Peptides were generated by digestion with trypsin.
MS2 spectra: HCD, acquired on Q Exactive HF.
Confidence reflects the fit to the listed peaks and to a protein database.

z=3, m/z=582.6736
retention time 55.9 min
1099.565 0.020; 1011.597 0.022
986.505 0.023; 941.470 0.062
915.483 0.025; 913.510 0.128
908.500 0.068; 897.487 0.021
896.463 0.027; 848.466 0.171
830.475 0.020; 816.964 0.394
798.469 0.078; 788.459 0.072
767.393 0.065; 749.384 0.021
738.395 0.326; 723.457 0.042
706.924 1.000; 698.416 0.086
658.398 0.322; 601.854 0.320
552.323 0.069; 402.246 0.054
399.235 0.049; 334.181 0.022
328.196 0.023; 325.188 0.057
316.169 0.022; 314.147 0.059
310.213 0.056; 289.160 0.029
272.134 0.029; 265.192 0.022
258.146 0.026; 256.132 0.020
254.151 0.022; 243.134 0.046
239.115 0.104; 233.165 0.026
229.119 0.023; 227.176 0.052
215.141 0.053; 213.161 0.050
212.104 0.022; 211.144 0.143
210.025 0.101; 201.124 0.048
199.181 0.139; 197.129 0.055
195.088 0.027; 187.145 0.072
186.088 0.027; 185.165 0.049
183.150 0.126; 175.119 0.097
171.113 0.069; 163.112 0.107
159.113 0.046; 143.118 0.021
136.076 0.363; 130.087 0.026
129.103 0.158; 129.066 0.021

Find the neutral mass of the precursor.
Computed: 1744.999 Da. Method: (m/z − 1.00728) × 3.

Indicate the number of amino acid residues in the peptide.
16 residues in total.

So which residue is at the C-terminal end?
Arginine [R].

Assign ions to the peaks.
- 136.076: imm(Y)
- 143.118: a2
- 171.113: b2
- 175.119: y1
- 183.150: internal PL-28
- 185.165: internal LV-28
- 211.144: internal PL
- 213.161: internal LV
- 272.134: y3-17
- 289.160: y3
- 310.213: internal PLV
- 316.169: b3-18
- 334.181: b3
- 402.246: y4
- 552.323: y10(2+)
- 601.854: y11(2+)
- 658.398: y12(2+)
- 698.416: y13-17(2+)
- 706.924: y13(2+)
- 788.459: y14(2+)
- 816.964: y15(2+)
- 848.466: y8

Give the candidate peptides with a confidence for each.
IGYPLVVRPSYVLGGR (confidence 0.99)

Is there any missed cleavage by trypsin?
No.

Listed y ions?
y1, y3, y4, y8, y10, y11, y12, y13, y14 and y15.

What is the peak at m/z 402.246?
m/z 402.246 is due to y4, that is, the last 4 residues (LGGR), charge 1+.

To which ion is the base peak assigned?
m/z 706.924 corresponds to y13(2+), i.e. the last 13 residues (PLVVRPSYVLGGR), charge 2+.